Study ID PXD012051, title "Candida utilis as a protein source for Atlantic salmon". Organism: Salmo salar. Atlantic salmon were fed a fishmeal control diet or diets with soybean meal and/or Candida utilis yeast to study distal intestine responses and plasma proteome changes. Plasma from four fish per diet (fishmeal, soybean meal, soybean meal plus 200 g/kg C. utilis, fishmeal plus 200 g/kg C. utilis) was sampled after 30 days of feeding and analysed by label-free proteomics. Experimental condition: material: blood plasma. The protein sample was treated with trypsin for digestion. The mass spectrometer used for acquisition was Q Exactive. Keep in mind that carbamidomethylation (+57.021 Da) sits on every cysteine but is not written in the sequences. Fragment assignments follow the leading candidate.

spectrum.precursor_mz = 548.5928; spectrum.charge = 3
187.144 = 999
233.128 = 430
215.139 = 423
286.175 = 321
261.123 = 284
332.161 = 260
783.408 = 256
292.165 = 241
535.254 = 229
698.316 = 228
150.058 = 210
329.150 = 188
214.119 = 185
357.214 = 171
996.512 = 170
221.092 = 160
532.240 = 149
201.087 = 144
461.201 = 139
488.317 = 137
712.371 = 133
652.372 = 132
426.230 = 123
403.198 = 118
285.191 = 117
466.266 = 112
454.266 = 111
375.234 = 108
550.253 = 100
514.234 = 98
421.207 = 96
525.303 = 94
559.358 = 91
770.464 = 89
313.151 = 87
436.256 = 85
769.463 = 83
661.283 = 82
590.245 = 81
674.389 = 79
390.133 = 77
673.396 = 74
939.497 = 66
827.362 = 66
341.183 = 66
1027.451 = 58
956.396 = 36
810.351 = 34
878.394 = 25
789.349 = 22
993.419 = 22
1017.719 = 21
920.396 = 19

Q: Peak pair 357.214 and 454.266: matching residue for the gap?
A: The match is proline (P): gap 97.052, residue mass 97.053.

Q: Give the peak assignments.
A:
150.058	y1
535.254	y4
698.316	y5
827.362	y6
956.396	y7
1027.451	y8
215.139	b2
286.175	b3
357.214	b4
454.266	b5
390.133	y3-NH3
436.256	b5-H2O
187.144	a2
332.161	int. APY
403.198	int. AAPY
421.207	int. EYK
461.201	int. PYAE
550.253	int. EEYK
590.245	int. PYAEE

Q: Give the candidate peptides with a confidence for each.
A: TLAAPYAEEYKEQM [0.99]

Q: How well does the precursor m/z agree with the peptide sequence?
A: The deviation from the calculated m/z of 548.5922 is +1.0 ppm.

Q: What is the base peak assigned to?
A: That peak, m/z 187.144, is a2: the first 2 residues (TL), charge 1+, minus CO.

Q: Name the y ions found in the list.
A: y1, y4, y5, y6, y7 and y8.